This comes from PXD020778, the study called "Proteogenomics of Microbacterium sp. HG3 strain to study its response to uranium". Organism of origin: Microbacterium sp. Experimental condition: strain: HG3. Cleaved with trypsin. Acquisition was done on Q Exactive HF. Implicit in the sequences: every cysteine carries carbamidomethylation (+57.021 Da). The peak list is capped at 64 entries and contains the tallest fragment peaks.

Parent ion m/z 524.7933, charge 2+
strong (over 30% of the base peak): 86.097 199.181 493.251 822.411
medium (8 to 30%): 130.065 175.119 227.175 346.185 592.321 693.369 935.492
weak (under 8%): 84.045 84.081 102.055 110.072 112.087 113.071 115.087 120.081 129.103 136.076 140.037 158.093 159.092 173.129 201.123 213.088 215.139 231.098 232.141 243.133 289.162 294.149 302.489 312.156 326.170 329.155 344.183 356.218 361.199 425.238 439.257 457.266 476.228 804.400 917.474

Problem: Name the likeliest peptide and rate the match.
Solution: ILETVFGGGR - secure, 99%

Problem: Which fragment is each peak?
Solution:
84.05 immonium E-18
86.10 immonium L/I
102.06 immonium E
112.09 immonium R-17
120.08 immonium F
158.09 y1-17
173.13 int. TV-28
175.12 y1
199.18 a2
201.12 int. TV
213.09 int. ET-18
215.14 int. LE-28
227.18 b2
231.10 int. ET
232.14 y2
243.13 int. LE
289.16 y3
326.17 int. LET-18
329.16 y4-17
344.18 int. LET
346.19 y4
356.22 b3
439.26 b4-18
457.27 b4
476.23 y5-17
493.25 y5
592.32 y6
693.37 y7
804.40 y8-18
822.41 y8
935.49 y9